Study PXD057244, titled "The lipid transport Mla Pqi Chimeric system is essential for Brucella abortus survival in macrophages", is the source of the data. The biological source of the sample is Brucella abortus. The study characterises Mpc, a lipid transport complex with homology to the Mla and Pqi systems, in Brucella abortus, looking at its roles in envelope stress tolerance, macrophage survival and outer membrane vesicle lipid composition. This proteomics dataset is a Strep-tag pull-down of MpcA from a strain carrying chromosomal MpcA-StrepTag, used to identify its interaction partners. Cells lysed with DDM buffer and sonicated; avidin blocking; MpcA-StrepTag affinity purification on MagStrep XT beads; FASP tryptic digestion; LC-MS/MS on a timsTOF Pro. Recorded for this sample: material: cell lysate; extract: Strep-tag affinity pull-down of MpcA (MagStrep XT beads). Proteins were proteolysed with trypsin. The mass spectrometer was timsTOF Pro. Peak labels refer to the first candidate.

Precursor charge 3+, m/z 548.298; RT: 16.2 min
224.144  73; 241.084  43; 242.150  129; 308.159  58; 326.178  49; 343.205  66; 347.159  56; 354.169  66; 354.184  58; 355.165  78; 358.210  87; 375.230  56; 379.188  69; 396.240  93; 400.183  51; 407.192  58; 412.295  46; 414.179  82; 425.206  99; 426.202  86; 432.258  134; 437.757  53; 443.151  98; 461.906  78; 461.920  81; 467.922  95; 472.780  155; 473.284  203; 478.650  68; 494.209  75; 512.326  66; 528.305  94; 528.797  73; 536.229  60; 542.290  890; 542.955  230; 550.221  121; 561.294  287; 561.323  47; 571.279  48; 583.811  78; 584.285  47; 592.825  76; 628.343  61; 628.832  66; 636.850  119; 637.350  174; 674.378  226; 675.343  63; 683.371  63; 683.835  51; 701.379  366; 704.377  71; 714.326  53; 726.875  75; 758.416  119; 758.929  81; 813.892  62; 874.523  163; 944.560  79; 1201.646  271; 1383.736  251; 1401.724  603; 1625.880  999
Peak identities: 432.26 y3, 561.29 y4, 674.38 y5, 944.56 y8, 472.78 y8^2, 1201.65 y10, 636.85 y11^2, 1401.72 y12, 701.38 y12^2, 242.15 b2, 571.28 b5, 528.31 y9-NH3^2, 592.83 y10-NH3^2, 628.34 y11-NH3^2, 1383.74 y12-H2O, 354.17 b3-NH3, 425.21 b4-NH3, 542.29 precursor-H2O^3, 400.18 internal AEQA, 637.35 y11^2 iso1
Best match: QLEAEQAAKIEEKR
Estimated confidence: firm
Other contenders: none in contention
Modifications: none | Formula: C69H119N21O25 | Monoisotopic mass: 1641.8686 Da | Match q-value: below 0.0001 | Protein match: Large ribosomal subunit protein bL19 (rplS, Q57AY9) | Taxon: Brucella abortus | Measured neutral mass: 1641.872 Da | Residues the ladder does not order: Q1-L2, A7-K9, E12-R14